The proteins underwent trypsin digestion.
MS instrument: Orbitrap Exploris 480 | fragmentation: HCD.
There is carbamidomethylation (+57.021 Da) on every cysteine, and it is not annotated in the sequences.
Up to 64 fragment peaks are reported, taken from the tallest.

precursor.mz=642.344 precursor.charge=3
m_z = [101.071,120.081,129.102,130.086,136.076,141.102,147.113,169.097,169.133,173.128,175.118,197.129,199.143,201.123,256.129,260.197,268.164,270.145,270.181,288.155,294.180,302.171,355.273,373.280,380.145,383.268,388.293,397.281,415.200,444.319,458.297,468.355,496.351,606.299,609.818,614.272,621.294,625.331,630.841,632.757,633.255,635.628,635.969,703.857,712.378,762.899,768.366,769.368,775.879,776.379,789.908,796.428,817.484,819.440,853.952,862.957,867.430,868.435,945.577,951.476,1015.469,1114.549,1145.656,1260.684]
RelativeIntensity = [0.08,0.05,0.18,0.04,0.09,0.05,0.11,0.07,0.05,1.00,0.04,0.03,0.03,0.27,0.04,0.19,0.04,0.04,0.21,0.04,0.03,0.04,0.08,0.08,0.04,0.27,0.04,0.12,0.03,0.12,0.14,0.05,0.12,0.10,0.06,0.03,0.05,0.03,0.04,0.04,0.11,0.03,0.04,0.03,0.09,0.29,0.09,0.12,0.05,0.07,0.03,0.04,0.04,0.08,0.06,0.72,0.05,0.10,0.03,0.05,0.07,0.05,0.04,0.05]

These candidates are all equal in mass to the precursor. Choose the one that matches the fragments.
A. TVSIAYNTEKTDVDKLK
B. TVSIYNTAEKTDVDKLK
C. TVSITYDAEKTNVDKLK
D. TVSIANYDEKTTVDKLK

C, TVSITYDAEKTNVDKLK. The number of matched b and y ions is 9 for A, 9 for B, 15 for C and 9 for D.

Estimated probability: 99%
Fragment matches:
  129.102 y_1-H2O
  130.086 y_1-NH3
  136.076 immonium Y
  147.113 y_1
  173.128 a_2
  201.123 b_2
  260.197 y_2
  270.145 b_3-H2O
  288.155 b_3
  302.171 SIT internal
  380.145 TYD internal
  388.293 y_3
  630.841 y_11^2
  703.857 y_12-NH3^2
  712.378 y_12^2
  762.899 y_13^2
  769.368 b_14^2
  817.484 y_7
  819.440 y_14^2
  853.952 y_15-H2O^2
  862.957 y_15^2
  945.577 y_8
  1145.656 y_10
  1260.684 y_11
Probable second peptide in the scan: APVM(+15.99)VFSGTNSR/2 at m/z 641.31, with b_2 169.097, y_1 175.118, b_3 268.164, b_4 415.200, y_6 621.294, y_7 768.366, y_8 867.430